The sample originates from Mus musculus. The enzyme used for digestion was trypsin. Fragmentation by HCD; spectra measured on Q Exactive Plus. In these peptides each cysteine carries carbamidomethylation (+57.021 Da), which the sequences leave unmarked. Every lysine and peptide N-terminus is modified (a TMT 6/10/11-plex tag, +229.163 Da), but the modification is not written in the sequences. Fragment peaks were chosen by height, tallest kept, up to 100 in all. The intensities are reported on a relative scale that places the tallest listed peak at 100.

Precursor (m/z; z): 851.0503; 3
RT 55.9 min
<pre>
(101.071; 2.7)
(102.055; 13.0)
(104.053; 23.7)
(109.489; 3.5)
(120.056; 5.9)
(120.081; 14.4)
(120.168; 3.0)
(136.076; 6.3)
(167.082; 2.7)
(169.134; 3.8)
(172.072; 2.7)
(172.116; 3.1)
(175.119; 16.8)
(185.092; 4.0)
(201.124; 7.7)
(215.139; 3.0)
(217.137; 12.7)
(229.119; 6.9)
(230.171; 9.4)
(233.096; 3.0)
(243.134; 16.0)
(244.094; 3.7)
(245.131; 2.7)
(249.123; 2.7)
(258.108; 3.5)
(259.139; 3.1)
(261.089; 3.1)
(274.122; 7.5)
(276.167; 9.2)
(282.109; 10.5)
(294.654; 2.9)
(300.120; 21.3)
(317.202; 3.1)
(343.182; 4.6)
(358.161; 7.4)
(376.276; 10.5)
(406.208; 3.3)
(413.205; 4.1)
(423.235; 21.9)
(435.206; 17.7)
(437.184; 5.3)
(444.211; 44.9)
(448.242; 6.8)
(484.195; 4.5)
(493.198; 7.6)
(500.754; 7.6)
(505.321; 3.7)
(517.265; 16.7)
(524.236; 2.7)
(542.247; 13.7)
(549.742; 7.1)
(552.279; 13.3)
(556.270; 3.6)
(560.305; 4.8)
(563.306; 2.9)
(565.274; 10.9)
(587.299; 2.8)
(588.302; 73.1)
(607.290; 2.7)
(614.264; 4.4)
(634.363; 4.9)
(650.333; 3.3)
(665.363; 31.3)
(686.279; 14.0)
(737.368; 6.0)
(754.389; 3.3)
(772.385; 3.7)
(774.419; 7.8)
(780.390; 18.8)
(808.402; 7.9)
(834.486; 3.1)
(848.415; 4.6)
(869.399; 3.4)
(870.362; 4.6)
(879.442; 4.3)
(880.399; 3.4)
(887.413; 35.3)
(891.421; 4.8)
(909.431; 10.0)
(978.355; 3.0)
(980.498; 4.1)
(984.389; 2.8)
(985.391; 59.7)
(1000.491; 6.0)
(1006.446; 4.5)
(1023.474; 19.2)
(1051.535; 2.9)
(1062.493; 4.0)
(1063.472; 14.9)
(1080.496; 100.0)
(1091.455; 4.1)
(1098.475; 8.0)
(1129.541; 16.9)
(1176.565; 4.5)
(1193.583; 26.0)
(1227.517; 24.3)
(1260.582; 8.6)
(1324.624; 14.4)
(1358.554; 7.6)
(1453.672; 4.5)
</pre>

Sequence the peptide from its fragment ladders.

Precursor m/z = 851.0503, charge = 3+, neutral mass = 2550.129 Da.

From a start of water plus a proton (19.018), the y ions read from the C-terminal end:
y1 175.119: +156.101 = R
y2 276.167: +101.048 = T
y3 423.235: +147.068 = F
y4 552.279: +129.044 = E
y5 665.363: +113.084 = L/I
y6 780.390: +115.027 = D
y7 909.431: +129.041 = E
y8 1023.474: +114.043 = N
y9 1080.496: +57.022 = G
y10 1193.583: +113.087 = L/I
y11 1324.624: +131.041 = M
y12 1453.672: +129.048 = E
Last y ion to MH+: 1097.46 = residues not identified by this step

b ions, from the N-terminus, starting at a proton (1.007):
b1 317.202: +316.195 = S with the terminal +229.16
b2 448.242: +131.040 = M
b 686.279: +238.037 = residues not identified by this step
b 870.362: +184.083 = a gap that fits P + S (order open)
b 985.391: +115.029 = D
b 1098.475: +113.084 = L/I
b 1227.517: +129.042 = E
b 1358.554: +131.037 = M

Partial sequence: SM[238.037][184.083]DLEMLGNEDLEFTR. Mass does not tell L from I, so L stands for either.

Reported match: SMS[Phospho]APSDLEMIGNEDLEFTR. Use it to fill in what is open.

238.037: S[Phospho]A, 238.035 by calculation
184.083: PS, 184.085 by calculation
Whole peptide: calculated 2550.122 Da, measured 2550.129.

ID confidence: 99%
Annotation:
| m/z | ion |
|---|---|
| 102.06 | immonium E |
| 104.05 | immonium M |
| 120.08 | immonium F |
| 167.08 | internal PS-H2O |
| 172.07 | internal GN |
| 175.12 | y1 |
| 185.09 | internal PS |
| 201.12 | internal DL-CO |
| 215.14 | internal LE-CO |
| 217.14 | internal MI-CO |
| 229.12 | internal DL |
| 230.17 | whole tag |
| 233.10 | internal EM-CO |
| 243.13 | internal LE |
| 244.09 | internal NE |
| 245.13 | internal MI |
| 249.12 | internal FT |
| 259.14 | y2-NH3 |
| 261.09 | internal EM |
| 276.17 | y2 |
| 282.11 | internal PSD-H2O |
| 300.12 | internal PSD |
| 317.20 | b1 |
| 358.16 | internal DLE |
| 406.21 | y3-NH3 |
| 413.21 | internal PSDL |
| 423.24 | y3 |
| 448.24 | b2 |
| 517.27 | b3-H3PO4 |
| 542.25 | internal PSDLE |
| 552.28 | y4 |
| 588.30 | b4-H3PO4 |
| 665.36 | y5 |
| 686.28 | b4 |
| 772.39 | b6-H3PO4 |
| 780.39 | y6 |
| 870.36 | b6 |
| 887.41 | b7-H3PO4 |
| 891.42 | y7-H2O |
| 909.43 | y7 |
| 985.39 | b7 |
| 1000.49 | b8-H3PO4 |
| 1006.45 | y8-NH3 |
| 1023.47 | y8 |
| 1062.49 | y9-H2O |
| 1063.47 | y9-NH3 |
| 1080.50 | y9 |
| 1098.48 | b8 |
| 1129.54 | b9-H3PO4 |
| 1176.57 | y10-NH3 |
| 1193.58 | y10 |
| 1227.52 | b9 |
| 1260.58 | b10-H3PO4 |
| 1324.62 | y11 |
| 1358.55 | b10 |
| 1453.67 | y12 |